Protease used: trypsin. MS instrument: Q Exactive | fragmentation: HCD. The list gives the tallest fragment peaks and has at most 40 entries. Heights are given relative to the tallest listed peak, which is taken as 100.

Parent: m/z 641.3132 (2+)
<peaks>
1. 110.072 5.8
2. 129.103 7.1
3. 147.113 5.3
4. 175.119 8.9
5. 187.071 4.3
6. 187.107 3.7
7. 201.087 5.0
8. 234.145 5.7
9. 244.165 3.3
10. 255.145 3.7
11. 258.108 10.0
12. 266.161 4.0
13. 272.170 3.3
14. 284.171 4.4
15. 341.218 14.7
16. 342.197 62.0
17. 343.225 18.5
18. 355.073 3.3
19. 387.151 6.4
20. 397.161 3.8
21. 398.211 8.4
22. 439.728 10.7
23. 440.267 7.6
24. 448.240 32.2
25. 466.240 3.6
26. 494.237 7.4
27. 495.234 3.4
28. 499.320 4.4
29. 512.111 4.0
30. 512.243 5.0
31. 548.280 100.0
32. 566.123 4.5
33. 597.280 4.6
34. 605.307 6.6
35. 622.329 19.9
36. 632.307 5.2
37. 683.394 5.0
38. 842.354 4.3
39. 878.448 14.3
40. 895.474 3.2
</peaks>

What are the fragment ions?
548.280 [y10++], 342.197 [y6++], 448.240 [y8++], 878.448 [y8-NH3+], 439.728 [y8-NH3++], 258.108 [b3+], 175.119 [y1+], 387.151 [b4+], 632.307 [parent-H2O++], 201.087 [internal AE], 683.394 [y6+], 597.280 [y11-NH3++], 187.071 [b2+], 255.145 [y2-NH3+], 272.170 [y2+], 895.474 [y8+]

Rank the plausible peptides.
ADAEPDSRPAPR, 99%